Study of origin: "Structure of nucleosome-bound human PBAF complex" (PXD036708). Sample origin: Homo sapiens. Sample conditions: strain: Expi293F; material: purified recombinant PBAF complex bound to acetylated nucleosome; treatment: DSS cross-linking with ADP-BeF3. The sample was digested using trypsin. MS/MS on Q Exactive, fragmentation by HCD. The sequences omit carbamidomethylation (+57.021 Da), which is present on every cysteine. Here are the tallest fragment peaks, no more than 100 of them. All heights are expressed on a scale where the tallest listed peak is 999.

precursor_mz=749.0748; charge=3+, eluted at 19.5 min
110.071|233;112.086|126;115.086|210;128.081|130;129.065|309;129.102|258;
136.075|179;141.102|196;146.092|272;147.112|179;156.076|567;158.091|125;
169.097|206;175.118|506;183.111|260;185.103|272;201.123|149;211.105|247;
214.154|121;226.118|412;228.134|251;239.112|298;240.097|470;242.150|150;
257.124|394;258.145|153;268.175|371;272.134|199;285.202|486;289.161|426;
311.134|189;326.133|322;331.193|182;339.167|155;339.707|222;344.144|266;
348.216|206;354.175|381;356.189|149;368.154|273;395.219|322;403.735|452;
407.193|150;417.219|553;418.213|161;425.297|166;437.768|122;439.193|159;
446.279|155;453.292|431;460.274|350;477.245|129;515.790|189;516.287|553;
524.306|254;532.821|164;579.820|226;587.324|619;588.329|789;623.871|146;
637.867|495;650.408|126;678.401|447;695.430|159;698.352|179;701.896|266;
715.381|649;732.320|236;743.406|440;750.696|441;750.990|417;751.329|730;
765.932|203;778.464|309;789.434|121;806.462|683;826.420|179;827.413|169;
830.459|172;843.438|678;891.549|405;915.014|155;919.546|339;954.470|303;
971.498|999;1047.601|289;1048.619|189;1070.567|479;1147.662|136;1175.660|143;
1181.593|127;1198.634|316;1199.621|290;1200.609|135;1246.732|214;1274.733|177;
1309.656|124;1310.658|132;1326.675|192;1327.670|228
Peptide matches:
* KRPAPQQIQQVQQQAVQNR [high]
Formula: C94H161N35O29 | Monoisotopic mass: 2244.2199 Da | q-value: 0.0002 | Protein match: SWI/SNF-related matrix-associated actin-dependent regulator of chromatin subfamily D member 1 (SMARCD1, Q96GM5) | Protein's organism: Homo sapiens | Measured neutral mass: 2244.203 Da | Stretches of unproven order: K1-R2, P3-A4, P5-Q6
Labelled peaks:
m/z 971.498: y8
m/z 588.329: b10^2+
m/z 806.462: b7
m/z 843.438: y7
m/z 715.381: y6
m/z 587.324: y5
m/z 417.219: y3
m/z 516.287: y4
m/z 175.118: y1
m/z 637.867: b11^2+
m/z 285.202: b2
m/z 1070.567: y9
m/z 403.735: b7^2+
m/z 678.401: b6
m/z 743.406: precursor-NH3^3+
m/z 453.292: b4
m/z 289.161: y2
m/z 226.118: PQ internal
m/z 891.549: a8
m/z 257.124: QQ internal
m/z 354.175: PQQ internal
m/z 268.175: b2-NH3
m/z 460.274: b8^2+
m/z 919.546: b8
m/z 395.219: b7-NH3^2+
m/z 1198.634: y10
m/z 778.464: a7
m/z 954.470: y8-NH3
m/z 1047.601: b9
m/z 701.896: b12^2+
m/z 524.306: b9^2+
m/z 228.134: QV internal
m/z 1327.670: y11 isotope
m/z 579.820: b10-NH3^2+
m/z 339.707: b6^2+
m/z 1246.732: a11
m/z 169.097: PA internal
m/z 765.932: b13^2+
m/z 272.134: y2-NH3
m/z 141.102: PA-CO internal
m/z 1326.675: y11
m/z 515.790: b9-NH3^2+
m/z 331.193: b6-NH3^2+
m/z 826.420: y7-NH3
m/z 698.352: y6-NH3
m/z 1274.733: b11
m/z 425.297: a4
m/z 915.014: b16^2+
m/z 242.150: QI internal
m/z 356.189: QQV internal
m/z 1175.660: b10
m/z 1147.662: a10
m/z 1310.658: y11-NH3 isotope
m/z 1181.593: y10-NH3
m/z 650.408: a6
m/z 112.086: R-NH3 immonium
m/z 158.091: y1-NH3
m/z 1309.656: y11-NH3
m/z 214.154: QI-CO internal
m/z 789.434: b7-NH3